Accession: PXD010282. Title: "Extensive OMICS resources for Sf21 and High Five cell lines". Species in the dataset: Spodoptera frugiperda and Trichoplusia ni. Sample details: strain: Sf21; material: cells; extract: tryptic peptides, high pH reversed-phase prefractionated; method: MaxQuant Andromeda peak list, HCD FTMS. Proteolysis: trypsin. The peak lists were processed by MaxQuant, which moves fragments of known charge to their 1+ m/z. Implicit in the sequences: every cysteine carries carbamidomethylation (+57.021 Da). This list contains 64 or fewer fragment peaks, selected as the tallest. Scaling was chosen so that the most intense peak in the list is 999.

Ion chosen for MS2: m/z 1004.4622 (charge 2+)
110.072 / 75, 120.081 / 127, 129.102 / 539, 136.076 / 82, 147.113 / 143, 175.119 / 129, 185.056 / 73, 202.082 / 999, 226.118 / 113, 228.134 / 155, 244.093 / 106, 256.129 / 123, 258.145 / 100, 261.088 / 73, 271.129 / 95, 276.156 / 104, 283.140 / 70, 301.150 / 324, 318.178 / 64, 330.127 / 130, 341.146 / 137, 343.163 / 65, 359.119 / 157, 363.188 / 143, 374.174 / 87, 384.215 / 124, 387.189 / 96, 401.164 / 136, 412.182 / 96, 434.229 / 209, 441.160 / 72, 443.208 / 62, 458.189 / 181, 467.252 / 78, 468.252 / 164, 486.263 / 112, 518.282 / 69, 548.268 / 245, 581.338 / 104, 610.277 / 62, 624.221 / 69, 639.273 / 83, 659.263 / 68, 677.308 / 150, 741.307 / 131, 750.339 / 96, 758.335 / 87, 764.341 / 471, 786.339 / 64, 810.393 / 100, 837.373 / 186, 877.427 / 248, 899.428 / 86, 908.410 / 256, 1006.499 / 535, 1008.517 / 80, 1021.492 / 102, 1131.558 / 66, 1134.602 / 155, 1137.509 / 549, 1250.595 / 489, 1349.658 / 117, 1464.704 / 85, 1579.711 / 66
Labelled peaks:
y1	147.113
y2	276.156
y3	363.188
y4	434.229
y5	548.268
y6	677.308
y7	764.341
y8	877.427
y10	1137.509
y11	1250.595
y12	1349.658
y14	1579.711
b2	202.082
b3	301.150
b6	659.263
b7	758.335
y1-H2O	129.102
y2-H2O	258.145
b2-NH3	185.056
b3-H2O	283.140
b4-NH3	412.182
b7-NH3	741.307
internal VQ	228.134
internal QD	244.093
internal DDV	330.127
internal VQD	343.163
internal QDD	359.119
internal IME	374.174
internal VQDD	458.189
Likeliest peptide: SNVQDDVIMEISENASEK
Est. probability: 99%
PTMs: none
Elemental formula: C81H134N22O35S
Monoisotopic mass: 2006.9103 Da
Matched intensity: 61%
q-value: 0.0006
Residues the ladder does not order: S1-N2, M9-E10